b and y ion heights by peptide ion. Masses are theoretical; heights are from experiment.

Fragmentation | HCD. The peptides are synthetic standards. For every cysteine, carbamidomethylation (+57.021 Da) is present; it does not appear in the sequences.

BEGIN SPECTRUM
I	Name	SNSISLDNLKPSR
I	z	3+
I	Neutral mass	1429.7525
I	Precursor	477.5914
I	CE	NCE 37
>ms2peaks
175.119|180 y1
202.082|470 b2
262.151|40 y2
289.114|130 b3
300.695|20 y5++
357.716|140 y6++
359.204|999 y3
402.198|20 b4
415.230|240 y7++
471.772|160 y8++
487.299|460 y4
515.288|470 y9++
571.830|40 y10++
600.383|190 y5
615.346|20 y11++
714.426|270 y6
829.453|400 y7
942.537|80 y8
1029.569|230 y9
END SPECTRUM

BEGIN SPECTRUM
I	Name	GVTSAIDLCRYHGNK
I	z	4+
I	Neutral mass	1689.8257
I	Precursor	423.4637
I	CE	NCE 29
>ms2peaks
131.081|220 y2++
147.113|509 y1
157.097|370 b2
258.145|40 b3
261.156|140 y2
318.177|280 y3
349.843|40 y8+++
388.186|20 y9+++
425.880|30 y10+++
455.236|40 y4
467.719|160 y7++
478.570|30 y12+++
524.261|509 y8++
581.775|999 y9++
638.317|739 y10++
673.835|989 y11++
717.351|639 y12++
774.401|40 y6
934.431|80 y7
1047.515|30 y8
1162.542|130 y9
END SPECTRUM

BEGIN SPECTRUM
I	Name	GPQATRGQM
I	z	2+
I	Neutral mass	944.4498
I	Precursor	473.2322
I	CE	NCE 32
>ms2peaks
150.058|90 y1
155.081|270 b2
283.140|90 b3
444.721|90 y8++
491.239|60 y4
592.287|380 y5
663.324|999 y6
791.383|619 y7
END SPECTRUM

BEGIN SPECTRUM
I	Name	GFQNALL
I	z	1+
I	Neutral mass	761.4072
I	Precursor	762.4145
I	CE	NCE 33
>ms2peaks
205.097|260 b2
333.156|250 b3
447.199|160 b4
518.236|999 b5
631.320|170 b6
END SPECTRUM

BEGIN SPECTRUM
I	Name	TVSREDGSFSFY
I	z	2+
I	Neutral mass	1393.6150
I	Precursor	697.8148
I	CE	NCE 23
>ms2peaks
182.081|390 y1
201.123|150 b2
329.150|749 y2
416.182|160 y3
444.257|30 b4
490.228|60 b9++
533.744|280 b10++
563.250|80 y4
573.299|40 b5
607.278|170 b11++
688.326|100 b6
707.304|10 y6
745.348|50 b7
832.380|200 b8
979.448|539 b9
1066.480|999 b10
1107.474|20 y9
1194.506|250 y10
1213.548|410 b11
END SPECTRUM

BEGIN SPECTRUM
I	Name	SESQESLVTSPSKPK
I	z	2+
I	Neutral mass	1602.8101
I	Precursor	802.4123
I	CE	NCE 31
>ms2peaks
147.113|70 y1
217.082|539 b2
244.166|609 y2
304.114|150 b3
372.261|130 y3
432.173|150 b4
556.345|609 y5
561.215|300 b5
643.377|519 y6
694.375|440 y13++
744.425|999 y7
761.331|160 b7
843.493|789 y8
956.578|400 y9
1043.609|879 y10
1172.652|509 y11
1387.743|170 y13
END SPECTRUM

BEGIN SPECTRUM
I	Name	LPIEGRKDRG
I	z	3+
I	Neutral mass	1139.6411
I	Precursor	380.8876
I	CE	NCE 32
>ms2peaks
211.144|60 b2
232.140|100 y2
316.185|20 y5++
344.696|270 y6++
347.167|20 y3
409.217|450 y7++
465.759|929 y8++
475.262|50 y4
514.286|999 y9++
END SPECTRUM

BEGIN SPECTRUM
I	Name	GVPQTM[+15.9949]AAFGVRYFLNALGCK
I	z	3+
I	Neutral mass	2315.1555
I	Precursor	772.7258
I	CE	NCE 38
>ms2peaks
147.113|529 y1
157.097|110 b2
307.143|619 y2
364.165|999 y3
477.249|330 y4
548.286|200 y5
662.329|160 y6
699.372|110 y12++
772.906|130 y13++
775.413|110 y7
808.424|230 y14++
843.943|180 y15++
917.461|70 y16++
922.482|100 y8
967.984|130 y17++
1397.736|100 y12
1544.804|80 y13
1615.841|80 y14
END SPECTRUM

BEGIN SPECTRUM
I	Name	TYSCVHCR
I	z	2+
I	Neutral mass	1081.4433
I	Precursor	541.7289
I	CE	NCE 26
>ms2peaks
175.119|110 y1
265.118|240 b2
335.150|130 y2
352.150|40 b3
366.157|30 y5++
409.673|689 y6++
472.209|310 y3
491.205|220 y7++
571.277|140 y4
731.308|210 y5
748.308|90 b6
818.340|999 y6
END SPECTRUM

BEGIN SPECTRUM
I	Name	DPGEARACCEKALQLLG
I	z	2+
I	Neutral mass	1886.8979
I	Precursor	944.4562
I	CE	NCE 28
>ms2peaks
399.151|30 b4
430.266|30 y4
626.289|20 b6
637.766|20 b11++
673.285|70 b12++
697.326|20 b7
729.827|100 b13++
745.384|30 y13++
793.856|130 b14++
838.416|20 y15++
850.398|220 b15++
857.357|20 b8
886.943|999 y16++
906.940|230 b16++
1017.388|20 b9
1146.430|50 b10
1274.525|30 b11
1345.562|20 b12
1458.646|20 b13
END SPECTRUM

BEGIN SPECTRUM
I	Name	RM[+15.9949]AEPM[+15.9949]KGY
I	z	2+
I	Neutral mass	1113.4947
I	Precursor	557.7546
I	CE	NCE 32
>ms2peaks
182.081|60 y1
239.103|130 y2
252.615|70 b4++
301.142|170 b5++
304.144|10 b2
367.198|430 y3
374.659|50 b6++
438.707|50 b7++
467.218|300 b8++
504.223|999 b4
514.233|30 y4
601.276|90 b5
611.286|180 y5
748.312|679 b6
876.407|40 b7
END SPECTRUM